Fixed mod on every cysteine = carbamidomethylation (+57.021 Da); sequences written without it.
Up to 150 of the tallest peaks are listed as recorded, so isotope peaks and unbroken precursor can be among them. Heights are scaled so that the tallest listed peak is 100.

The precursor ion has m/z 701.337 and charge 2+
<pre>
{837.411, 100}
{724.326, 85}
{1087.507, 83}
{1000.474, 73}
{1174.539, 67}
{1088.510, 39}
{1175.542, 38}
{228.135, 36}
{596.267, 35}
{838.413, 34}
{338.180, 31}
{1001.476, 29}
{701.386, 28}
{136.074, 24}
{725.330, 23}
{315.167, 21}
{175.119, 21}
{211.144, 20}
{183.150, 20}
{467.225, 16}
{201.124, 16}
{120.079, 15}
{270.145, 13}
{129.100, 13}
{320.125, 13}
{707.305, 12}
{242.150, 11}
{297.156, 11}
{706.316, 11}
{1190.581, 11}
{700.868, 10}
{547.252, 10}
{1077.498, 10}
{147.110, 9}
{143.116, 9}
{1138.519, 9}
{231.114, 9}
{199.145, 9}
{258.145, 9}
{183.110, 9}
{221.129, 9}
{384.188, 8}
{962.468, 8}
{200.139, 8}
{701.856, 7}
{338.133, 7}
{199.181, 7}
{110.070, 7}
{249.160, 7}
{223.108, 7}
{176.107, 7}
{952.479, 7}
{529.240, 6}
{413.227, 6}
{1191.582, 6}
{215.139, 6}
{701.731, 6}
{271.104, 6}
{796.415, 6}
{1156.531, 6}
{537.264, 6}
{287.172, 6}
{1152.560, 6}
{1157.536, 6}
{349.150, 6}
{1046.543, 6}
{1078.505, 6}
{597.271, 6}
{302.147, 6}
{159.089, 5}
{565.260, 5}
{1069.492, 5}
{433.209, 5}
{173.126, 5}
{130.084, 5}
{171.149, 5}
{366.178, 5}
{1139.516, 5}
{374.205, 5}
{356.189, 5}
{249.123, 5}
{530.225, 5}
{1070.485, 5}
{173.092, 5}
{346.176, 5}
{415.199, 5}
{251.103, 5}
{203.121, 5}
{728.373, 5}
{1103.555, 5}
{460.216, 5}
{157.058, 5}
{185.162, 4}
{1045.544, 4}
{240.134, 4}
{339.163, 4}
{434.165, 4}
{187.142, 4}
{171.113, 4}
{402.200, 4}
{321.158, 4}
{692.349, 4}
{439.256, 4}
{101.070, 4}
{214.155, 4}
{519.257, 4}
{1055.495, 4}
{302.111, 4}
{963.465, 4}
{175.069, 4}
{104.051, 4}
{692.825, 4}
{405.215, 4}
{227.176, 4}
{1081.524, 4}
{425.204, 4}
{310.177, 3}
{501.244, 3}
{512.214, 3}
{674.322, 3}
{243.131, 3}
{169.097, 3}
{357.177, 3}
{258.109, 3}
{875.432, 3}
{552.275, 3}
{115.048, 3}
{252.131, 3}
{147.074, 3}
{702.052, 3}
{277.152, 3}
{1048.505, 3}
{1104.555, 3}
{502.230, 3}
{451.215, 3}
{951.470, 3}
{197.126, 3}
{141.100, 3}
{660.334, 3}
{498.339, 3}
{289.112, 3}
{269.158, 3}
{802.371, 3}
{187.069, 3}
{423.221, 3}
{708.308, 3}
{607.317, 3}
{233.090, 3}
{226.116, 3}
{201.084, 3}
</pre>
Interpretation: GGLSSYIQEEYR, 0.99
Modified residues: none
Calculated mass: 1400.6572 Da
Explained intensity: 67%
Backbone bonds with an ion: 10 of 11
Assigned peaks: 101.070 Imm-Q, 115.048 b2, 136.074 Imm-Y, 143.116 int(GL-CO), 147.074 int(SS-CO), 157.058 int(SS-H2O), 171.113 int(GL), 173.126 int(LS-CO), 175.069 int(SS), 175.119 y1, 183.110 int(LS-H2O), 200.139 a3, 201.124 int(LS), 214.155 int(IQ-CO), 223.108 int(SY-CO), 228.135 b3, 233.090 int(SY-H2O), 240.134 int(GLS-H2O), 242.150 int(IQ), 249.160 int(YI-CO), 251.103 int(SY), 258.109 int(QE), 258.145 int(GLS), 277.152 int(YI), 287.172 a4, 297.156 b4-H2O, 315.167 b4, 320.125 int(SSY-H2O), 321.158 y2-NH3, 338.133 int(SSY), 338.180 y2, 374.205 a5, 384.188 b5-H2O, 402.200 b5, 405.215 int(YIQ), 451.215 int(LSSY), 467.225 y3, 537.264 a6, 547.252 b6-H2O, 565.260 b6, 596.267 y4, 597.271 y4 isotope, 660.334 b7-H2O, 692.825 parent-NH3++, 706.316 y5-H2O, 707.305 y5-NH3, 708.308 y5-NH3 isotope, 724.326 y5, 725.330 y5 isotope, 837.411 y6, 838.413 y6 isotope, 1000.474 y7, 1001.476 y7 isotope, 1069.492 y8-H2O, 1070.485 y8-H2O isotope, 1087.507 y8, 1088.510 y8 isotope, 1156.531 y9-H2O, 1157.536 y9-H2O isotope, 1174.539 y9, 1175.542 y9 isotope

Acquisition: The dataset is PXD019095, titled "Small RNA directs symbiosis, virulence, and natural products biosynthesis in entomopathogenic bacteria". Material from Photorhabdus laumondii was analysed. Proteins were proteolysed with trypsin. The spectra were recorded on Q Exactive.